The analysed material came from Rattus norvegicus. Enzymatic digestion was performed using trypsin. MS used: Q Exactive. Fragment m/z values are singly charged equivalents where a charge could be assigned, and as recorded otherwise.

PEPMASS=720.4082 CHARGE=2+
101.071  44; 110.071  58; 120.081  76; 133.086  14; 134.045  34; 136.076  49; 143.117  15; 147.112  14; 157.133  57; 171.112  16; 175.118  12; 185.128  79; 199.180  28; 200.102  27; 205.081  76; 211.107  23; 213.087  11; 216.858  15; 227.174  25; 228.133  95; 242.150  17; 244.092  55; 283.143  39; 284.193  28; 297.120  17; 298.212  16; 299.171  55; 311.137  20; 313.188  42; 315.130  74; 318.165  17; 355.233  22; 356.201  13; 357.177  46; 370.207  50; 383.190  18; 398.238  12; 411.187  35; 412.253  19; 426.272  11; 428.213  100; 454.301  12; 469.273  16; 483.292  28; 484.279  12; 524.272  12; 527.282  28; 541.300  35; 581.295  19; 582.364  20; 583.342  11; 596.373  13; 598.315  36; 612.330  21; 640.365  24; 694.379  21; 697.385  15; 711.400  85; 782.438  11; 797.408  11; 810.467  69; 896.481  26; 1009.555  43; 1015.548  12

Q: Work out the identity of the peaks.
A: y1+ = 134.045, y2+ = 205.081, y3+ = 318.165, b2+ = 228.133, b3+ = 357.177, b4+ = 428.213, b5+ = 541.300, b6+ = 640.365, b7+ = 711.400, b8+ = 810.467, b10+ = 1009.555, y5-H2O+ = 484.279, y6-H2O+ = 612.330, y8-H2O+ = 782.438, b2-NH3+ = 211.107, b4-NH3+ = 411.187, b5-NH3+ = 524.272, b7-NH3+ = 694.379, NEA-H2O internal = 297.120, AII internal = 298.212, AVQ internal = 299.171, QAI internal = 313.188, NEA internal = 315.130, AIVA internal = 355.233, AVQA internal = 370.207, VAVQ internal = 398.238, VQAI internal = 412.253, QAII internal = 426.272, Q immonium = 101.071

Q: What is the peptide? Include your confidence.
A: INEAIVAVQAIIAD
ID confidence: 0.99
Other contenders: n/a

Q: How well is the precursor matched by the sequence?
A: Calculated m/z: 720.4088; error: -0.9 ppm.

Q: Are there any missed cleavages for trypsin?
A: Missed cleavages: none.

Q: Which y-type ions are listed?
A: y1, y2 and y3.

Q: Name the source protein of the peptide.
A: RNA transcription, translation and transport factor protein (Rtraf, Q6QI16), residues 271 to 284 (other genes whose proteins hold it: 1).